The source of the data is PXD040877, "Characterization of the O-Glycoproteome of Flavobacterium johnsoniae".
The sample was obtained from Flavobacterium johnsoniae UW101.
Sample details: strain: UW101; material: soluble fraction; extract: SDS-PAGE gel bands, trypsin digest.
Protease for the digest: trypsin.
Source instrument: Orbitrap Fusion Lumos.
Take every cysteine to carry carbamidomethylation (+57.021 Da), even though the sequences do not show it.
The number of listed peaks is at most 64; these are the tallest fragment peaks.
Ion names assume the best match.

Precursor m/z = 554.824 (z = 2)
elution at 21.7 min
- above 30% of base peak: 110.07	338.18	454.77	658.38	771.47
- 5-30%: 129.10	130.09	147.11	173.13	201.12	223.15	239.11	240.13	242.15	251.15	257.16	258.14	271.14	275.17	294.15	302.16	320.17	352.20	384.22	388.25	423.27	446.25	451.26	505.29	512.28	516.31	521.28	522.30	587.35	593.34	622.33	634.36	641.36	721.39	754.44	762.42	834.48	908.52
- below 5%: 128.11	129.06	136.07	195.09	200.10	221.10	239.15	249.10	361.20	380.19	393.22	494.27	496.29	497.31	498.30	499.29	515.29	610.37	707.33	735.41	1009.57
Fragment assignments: y1 (147.11), y2 (275.17), y3 (388.25), y4 (516.31), y5 (587.35), y6 (658.38), y7 (771.47), y8 (908.52), y8(2+) (454.77), y9 (1009.57), y9(2+) (505.29), b2 (201.12), b3 (338.18), b4 (451.26), b5 (522.30), b6 (593.34), b7 (721.39), b7(2+) (361.20), b8 (834.48), y1-H2O (129.10), y1-NH3 (130.09), y2-H2O (257.16), y2-NH3 (258.14), y4-H2O (498.30), y4-NH3 (499.29), y6-NH3 (641.36), y7-NH3 (754.44), y8-NH3(2+) (446.25), y9-H2O(2+) (496.29), b3-H2O (320.17), b7-H2O(2+) (352.20), a2 (173.13), a4 (423.27), internal AQ (200.10), internal TH-H2O (221.10), internal HI-CO (223.15), internal TH (239.11), internal QL (242.15), internal HI (251.15), internal AAQ (271.14), internal IAAQ (384.22), internal HIAA (393.22), immonium H (110.07)
Top candidate: VTHIAAQLQK, 0.99
Modified residues: none; Elemental formula: C49H85N15O14; Theoretical neutral mass: 1107.6400 Da; Bond coverage: 9 of 9; Protein's organism: Flavobacterium johnsoniae; Measured neutral mass: 1107.633 Da